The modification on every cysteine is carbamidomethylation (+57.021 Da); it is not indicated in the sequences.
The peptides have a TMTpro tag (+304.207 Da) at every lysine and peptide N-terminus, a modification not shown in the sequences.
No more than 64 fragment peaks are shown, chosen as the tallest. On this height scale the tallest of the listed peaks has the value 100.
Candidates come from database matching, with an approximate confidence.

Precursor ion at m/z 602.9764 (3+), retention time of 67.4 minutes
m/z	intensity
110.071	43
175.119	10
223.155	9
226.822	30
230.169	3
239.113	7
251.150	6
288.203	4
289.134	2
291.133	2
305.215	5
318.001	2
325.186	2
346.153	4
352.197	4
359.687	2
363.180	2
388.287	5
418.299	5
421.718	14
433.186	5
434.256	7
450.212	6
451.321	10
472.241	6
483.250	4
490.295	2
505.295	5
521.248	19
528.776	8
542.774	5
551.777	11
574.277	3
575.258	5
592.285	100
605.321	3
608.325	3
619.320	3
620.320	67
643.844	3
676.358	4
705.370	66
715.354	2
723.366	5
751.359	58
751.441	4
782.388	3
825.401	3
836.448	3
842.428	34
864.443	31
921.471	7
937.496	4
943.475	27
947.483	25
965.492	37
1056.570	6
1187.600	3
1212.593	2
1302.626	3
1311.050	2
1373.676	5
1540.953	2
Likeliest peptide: EADMLTHIAASGMR
Probability correct: 0.99
Mods: only the fixed ones | Molecular formula: C69[13C]7H128N20[15N]2O24S2 | Calculated mass: 1805.9089 Da | Matched intensity: 85% | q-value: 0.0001 | Species: Bdellovibrio bacteriovorus | Precursor neutral mass: 1805.907 Da | Residues whose order the peaks leave open: G12-M13
Fragment matches:
110.071	43	H immonium
175.119	10	y_1
223.155	9	int(HI-CO)
226.822	30	?
230.169	3	?
239.113	7	int(TH)
251.150	6	int(HI)
288.203	4	?
289.134	2	y_2-NH3
291.133	2	?
305.215	5	tag ion
318.001	2	?
325.186	2	?
346.153	4	y_3-NH3
352.197	4	int(LTH)
359.687	2	?
363.180	2	y_3
388.287	5	?
418.299	5	?
421.718	14	y_8++
433.186	5	y_4-NH3
434.256	7	b_1
450.212	6	y_4
451.321	10	?
472.241	6	y_9++
483.250	4	?
490.295	2	?
505.295	5	b_2
521.248	19	y_5
528.776	8	?
542.774	5	b_7-H2O++
551.777	11	b_7++
574.277	3	y_6-H2O
575.258	5	y_6-NH3
592.285	100	y_6
605.321	3	?
608.325	3	b_8++
619.320	3	?
620.320	67	b_3
643.844	3	b_9++
676.358	4	?
705.370	66	y_7
715.354	2	?
723.366	5	a_4
751.359	58	b_4
751.441	4	?
782.388	3	?
825.401	3	y_8-NH3
836.448	3	a_5
842.428	34	y_8
864.443	31	b_5
921.471	7	?
937.496	4	a_6
943.475	27	y_9
947.483	25	b_6-H2O
965.492	37	b_6
1056.570	6	?
1187.600	3	y_11
1212.593	2	?
1302.626	3	y_12
1311.050	2	?
1373.676	5	y_13
1540.953	2	?

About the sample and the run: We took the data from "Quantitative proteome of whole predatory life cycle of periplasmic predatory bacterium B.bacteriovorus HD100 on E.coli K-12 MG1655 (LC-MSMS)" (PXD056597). Source organism: Bdellovibrio bacteriovorus HD100. Conditions of this sample: strain: HD100 and K-12 MG1655; material: cell pellet; genotype: wild type; medium: Ca/HEPES buffer. The sample was digested using trypsin. Tandem mass spectra were obtained on Orbitrap Fusion Lumos.